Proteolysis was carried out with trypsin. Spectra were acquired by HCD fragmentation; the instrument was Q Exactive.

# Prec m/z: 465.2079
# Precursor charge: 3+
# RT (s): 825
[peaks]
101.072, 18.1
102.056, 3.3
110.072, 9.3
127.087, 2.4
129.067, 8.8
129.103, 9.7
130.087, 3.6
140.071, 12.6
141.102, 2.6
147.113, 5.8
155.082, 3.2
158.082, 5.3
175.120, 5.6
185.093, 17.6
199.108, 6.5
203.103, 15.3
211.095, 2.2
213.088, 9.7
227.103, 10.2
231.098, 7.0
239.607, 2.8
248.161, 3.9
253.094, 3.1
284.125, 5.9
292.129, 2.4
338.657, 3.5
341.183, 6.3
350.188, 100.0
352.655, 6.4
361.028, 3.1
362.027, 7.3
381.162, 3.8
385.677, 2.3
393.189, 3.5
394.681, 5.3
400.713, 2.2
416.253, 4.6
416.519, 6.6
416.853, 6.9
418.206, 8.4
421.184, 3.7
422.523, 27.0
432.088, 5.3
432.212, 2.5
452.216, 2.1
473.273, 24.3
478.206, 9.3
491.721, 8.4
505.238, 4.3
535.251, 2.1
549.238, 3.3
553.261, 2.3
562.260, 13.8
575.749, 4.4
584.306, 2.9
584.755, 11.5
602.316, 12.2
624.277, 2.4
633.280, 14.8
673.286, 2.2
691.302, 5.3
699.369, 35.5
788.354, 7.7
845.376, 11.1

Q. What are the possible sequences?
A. GAPADHGPEGSGGER
Certainty: 99%

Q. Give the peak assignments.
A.
ion	m/z
a2	101.072
immonium E	102.056
immonium H	110.072
b2	129.067
y1	175.120
internal PAD	284.125
y8-18^2	385.677
y8^2	394.681
y4	418.206
internal PADH	421.184
y13^3	422.523
internal PADHG	478.206
y10^2	491.721
y5	505.238
b6	549.238
y6	562.260
y12-18^2	575.749
y12^2	584.755
y13-18^2	624.277
y13^2	633.280
y7-18	673.286
y7	691.302
y8	788.354
y9	845.376
Likely also present: ETPEGPATK, 2+, precursor 465.23. Ions: y1 147.113, b2 231.098, y2 248.161, y4 416.253, y5 473.273, y6 602.316, y7 699.369